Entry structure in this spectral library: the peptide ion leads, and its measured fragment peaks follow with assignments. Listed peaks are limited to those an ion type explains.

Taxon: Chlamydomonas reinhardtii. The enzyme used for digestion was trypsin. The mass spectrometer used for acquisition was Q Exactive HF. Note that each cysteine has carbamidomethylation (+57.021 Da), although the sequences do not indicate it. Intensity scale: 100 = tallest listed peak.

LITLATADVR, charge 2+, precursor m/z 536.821
175.12 22 y1
199.18 14 a2
227.17 5 b2
274.19 28 y2
286.14 8 int(ADV)
543.29 9 y5-H2O
561.30 18 y5
632.34 35 y6
745.42 24 y7
846.46 100 y8
Match confidence: very high

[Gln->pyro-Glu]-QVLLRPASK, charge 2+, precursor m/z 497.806
129.10 12 y1-H2O
130.09 5 y1-NH3
147.11 10 y1
183.11 5 a2
216.13 2 y2-H2O
234.14 5 y2
297.19 2 b5²⁺
324.19 5 b3
336.21 4 y6²⁺
402.23 11 y4
541.31 9 y5-NH3
558.34 34 y5
593.38 35 b5
653.40 11 y6-H2O
671.42 42 y6
733.47 22 a7
761.46 35 b7
784.51 16 y7
820.50 40 a8
848.50 46 b8
994.60 100 p
Match confidence: very high

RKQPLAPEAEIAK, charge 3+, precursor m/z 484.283
101.07 2 immonium Q
129.10 14 y1-H2O
130.09 3 y1-NH3
147.11 6 y1
218.15 4 y2
285.20 4 b2
298.14 7 int(APE)
312.20 4 b5²⁺
314.17 3 int(AEI)
347.72 4 b6²⁺
413.26 11 b3
427.18 22 int(PEAE)
460.77 5 b8²⁺
531.31 22 y5
540.27 14 int(PEAEI)
660.36 15 y6
666.44 76 a6
694.43 25 b6
757.41 100 y7
828.45 21 y8
Match confidence: very high